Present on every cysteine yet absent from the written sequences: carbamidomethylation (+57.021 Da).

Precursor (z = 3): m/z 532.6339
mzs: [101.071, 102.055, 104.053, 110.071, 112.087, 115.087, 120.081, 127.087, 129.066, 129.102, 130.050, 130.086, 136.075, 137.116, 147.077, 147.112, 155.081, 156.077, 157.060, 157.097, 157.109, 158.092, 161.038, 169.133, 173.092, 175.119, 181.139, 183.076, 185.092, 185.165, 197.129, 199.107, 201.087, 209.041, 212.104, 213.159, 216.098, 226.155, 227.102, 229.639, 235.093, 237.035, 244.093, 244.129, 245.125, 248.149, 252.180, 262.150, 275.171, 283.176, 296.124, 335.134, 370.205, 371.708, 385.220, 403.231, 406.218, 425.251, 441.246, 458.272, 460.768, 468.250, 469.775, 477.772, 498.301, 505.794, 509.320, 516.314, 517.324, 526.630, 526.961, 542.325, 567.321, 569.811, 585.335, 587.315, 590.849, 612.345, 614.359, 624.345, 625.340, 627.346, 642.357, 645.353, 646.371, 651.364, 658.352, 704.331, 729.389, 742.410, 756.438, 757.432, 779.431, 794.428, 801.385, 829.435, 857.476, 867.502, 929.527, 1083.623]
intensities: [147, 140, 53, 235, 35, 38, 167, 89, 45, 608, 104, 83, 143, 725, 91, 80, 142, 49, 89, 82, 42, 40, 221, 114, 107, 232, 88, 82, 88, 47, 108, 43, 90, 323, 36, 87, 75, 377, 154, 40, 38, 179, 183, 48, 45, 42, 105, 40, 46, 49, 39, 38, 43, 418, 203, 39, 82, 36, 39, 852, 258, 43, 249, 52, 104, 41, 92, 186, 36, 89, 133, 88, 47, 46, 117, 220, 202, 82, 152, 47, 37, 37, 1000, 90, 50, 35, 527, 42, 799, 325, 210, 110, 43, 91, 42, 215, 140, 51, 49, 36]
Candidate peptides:
* RVELSGPKAAEPVSR	0.99
Modifications: none; Elemental formula: C68H118N22O22; Monoisotopic mass: 1594.8791 Da; Error: +0.5 ppm; Share of listed intensity explained: 42%; Protein's organism: Homo sapiens
Peak labels: {"642.357": "b6", "458.272": "y4", "729.389": "y7", "658.352": "y6", "460.768": "b9-H2O++", "469.775": "b9++", "175.119": "y1", "587.315": "y5", "385.220": "b3", "120.081": "b2-NH3++", "614.359": "a6", "857.476": "y8", "102.055": "imm. E", "526.961": "precursor-NH3+++", "585.335": "b5", "498.301": "b4", "526.630": "precursor-H2O+++", "477.772": "y9++", "867.502": "b8", "283.176": "GPK internal", "567.321": "b5-H2O", "624.345": "b6-H2O", "569.811": "b11++", "245.125": "y2-NH3", "370.205": "b7++", "157.109": "y1-H2O", "229.639": "y4++", "262.150": "y2", "158.092": "y1-NH3", "441.246": "y4-NH3", "425.251": "b8-H2O++", "112.087": "imm. R-NH3"}

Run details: Material from Homo sapiens was analysed. Proteins were digested with trypsin. Acquired with HCD fragmentation.